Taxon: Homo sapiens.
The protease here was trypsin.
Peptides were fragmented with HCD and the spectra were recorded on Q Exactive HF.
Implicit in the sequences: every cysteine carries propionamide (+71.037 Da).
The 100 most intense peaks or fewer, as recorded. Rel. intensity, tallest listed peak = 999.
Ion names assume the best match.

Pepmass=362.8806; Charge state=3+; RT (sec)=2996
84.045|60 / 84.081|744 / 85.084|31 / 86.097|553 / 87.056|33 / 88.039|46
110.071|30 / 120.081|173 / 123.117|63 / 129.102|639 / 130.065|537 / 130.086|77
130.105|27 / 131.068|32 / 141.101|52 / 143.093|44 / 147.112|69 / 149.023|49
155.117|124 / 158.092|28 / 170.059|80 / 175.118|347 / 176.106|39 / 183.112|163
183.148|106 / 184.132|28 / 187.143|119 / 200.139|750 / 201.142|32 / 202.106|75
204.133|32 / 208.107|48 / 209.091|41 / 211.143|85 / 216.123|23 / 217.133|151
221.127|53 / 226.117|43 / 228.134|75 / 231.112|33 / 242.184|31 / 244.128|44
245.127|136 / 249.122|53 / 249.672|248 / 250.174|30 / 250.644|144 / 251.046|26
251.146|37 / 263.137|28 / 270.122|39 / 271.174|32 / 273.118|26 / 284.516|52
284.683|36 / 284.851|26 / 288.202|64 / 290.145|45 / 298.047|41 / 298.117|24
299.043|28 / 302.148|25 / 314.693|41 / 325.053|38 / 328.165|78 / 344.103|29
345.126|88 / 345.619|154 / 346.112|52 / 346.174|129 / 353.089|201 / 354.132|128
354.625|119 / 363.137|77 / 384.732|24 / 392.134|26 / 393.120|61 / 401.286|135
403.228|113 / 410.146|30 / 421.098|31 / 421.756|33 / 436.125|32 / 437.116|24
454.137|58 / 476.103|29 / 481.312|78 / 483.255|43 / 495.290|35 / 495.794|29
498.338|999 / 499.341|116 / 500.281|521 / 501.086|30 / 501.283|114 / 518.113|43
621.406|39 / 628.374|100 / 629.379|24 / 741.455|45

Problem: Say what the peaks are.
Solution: {"175.118": "y1 +R", "290.145": "y2 +D", "403.228": "y3 +L", "500.281": "y4 +P", "250.644": "y4 2+", "628.374": "y5 +K", "314.693": "y5 2+", "741.455": "y6 +I", "421.756": "y7 2+ +T", "495.290": "y8 2+ +F", "245.127": "b2 +PF", "346.174": "b3 +T", "158.092": "y1-NH3", "273.118": "y2-NH3", "483.255": "y4-NH3", "328.165": "b3-H2O", "217.133": "a2", "84.081": "immonium K-NH3", "86.097": "immonium L/I", "88.039": "immonium D", "120.081": "immonium F", "85.084": "immonium K-NH3 13C", "251.146": "y4 2+ 13C", "495.794": "y8 2+ 13C", "501.283": "y4 13C", "629.379": "y5 13C"}

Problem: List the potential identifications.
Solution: PFTIKPLDR (0.99)

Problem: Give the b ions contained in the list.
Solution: b2 and b3.

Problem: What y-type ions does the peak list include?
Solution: y1, y2, y3, y4, y5, y6, y7 and y8.

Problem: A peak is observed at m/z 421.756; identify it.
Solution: Peak at m/z 421.756, assigned y7 2+: the last 7 residues (TIKPLDR), charge 2+.